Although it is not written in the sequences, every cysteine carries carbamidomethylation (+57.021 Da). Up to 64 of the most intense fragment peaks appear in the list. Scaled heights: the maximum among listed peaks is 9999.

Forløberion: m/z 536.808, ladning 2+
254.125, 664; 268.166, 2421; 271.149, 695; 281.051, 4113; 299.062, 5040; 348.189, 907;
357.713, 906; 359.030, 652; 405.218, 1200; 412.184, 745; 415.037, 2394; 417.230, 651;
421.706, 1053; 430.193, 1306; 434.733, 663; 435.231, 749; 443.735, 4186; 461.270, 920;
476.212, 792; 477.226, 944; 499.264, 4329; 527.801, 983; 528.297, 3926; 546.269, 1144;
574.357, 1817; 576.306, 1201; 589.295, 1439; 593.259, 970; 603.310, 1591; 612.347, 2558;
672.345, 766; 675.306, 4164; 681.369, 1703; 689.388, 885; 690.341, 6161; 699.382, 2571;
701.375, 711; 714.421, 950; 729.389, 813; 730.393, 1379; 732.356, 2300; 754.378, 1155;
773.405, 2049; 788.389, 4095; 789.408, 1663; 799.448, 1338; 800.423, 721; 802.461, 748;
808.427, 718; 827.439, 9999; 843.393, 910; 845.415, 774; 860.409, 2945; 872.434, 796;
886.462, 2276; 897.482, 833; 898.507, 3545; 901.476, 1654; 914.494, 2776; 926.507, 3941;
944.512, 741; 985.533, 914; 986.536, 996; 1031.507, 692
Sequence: NRLDISQVK
Estimated confidence: 0.99
Elemental formula: C45H81N15O15
Monoisotopic mass: 1071.6037 Da
Bonds covered: 7 of 8
Measured neutral mass: 1071.601 Da
Fragment matches: {"461.27": "y(4)", "574.36": "y(5)", "689.39": "y(6)", "802.46": "y(7)", "271.15": "b(2)", "499.26": "b(4)", "612.35": "b(5)", "699.38": "b(6)", "827.44": "b(7)", "926.51": "b(8)", "254.13": "b(2)-NH3", "681.37": "b(6)-H2O", "405.22": "b(7)-H2O 2+", "799.45": "a(7)", "898.51": "a(8)", "527.80": "parent-H2O 2+", "528.30": "parent-NH3 2+"}

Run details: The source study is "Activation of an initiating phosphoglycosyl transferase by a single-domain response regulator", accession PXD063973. Source organism: Myxococcus xanthus DK 1622. The sample was digested using trypsin. Acquisition details: instrument Orbitrap Exploris 480, fragmentation HCD.